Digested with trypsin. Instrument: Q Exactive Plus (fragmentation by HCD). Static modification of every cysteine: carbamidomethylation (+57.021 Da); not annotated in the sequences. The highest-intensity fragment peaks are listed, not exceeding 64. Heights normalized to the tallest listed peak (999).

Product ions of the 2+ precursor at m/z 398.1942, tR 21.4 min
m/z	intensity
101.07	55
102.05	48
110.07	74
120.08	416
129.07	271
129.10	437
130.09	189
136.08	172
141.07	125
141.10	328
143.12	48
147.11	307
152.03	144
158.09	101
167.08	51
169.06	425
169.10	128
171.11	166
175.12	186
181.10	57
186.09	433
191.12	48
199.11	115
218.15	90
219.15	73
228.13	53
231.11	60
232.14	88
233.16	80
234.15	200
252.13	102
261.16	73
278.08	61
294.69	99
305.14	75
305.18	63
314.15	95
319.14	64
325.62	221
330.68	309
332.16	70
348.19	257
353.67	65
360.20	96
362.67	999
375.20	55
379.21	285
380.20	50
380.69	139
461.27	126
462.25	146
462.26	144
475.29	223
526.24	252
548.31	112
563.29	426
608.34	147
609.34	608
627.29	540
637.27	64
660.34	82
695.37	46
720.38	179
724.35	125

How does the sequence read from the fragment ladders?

In neutral form, the 2+ precursor at m/z 398.1942 has a mass of 794.374 Da.

y series from the C-terminal end, starting value H2O + H+ (19.018):
y1 175.12: +156.10 = R
y2 232.14: +57.02 = G
y3 379.21: +147.07 = F
y4 526.24: +147.03 = M(+15.99)
y5 627.29: +101.05 = T
y6 724.35: +97.06 = P
What remains between the final y ion and the whole peptide (MH+)? 71.03 = A

The peptide in the match is APTM[Oxidation]FGR, at 794.375 Da by calculation.

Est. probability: 0.99
What each peak is: 120.08 (immonium F), 141.10 (a2), 158.09 (y1-NH3), 169.10 (b2), 175.12 (y1), 232.14 (y2), 252.13 (b3-H2O), 305.14 (y5-H2O(2+)), 314.15 (y5(2+)), 330.68 (y6-CH4SO(2+)), 353.67 (y6-H2O(2+)), 362.67 (y6(2+)), 379.21 (y3), 526.24 (y4), 563.29 (y5-CH4SO), 627.29 (y5), 660.34 (y6-CH4SO), 724.35 (y6)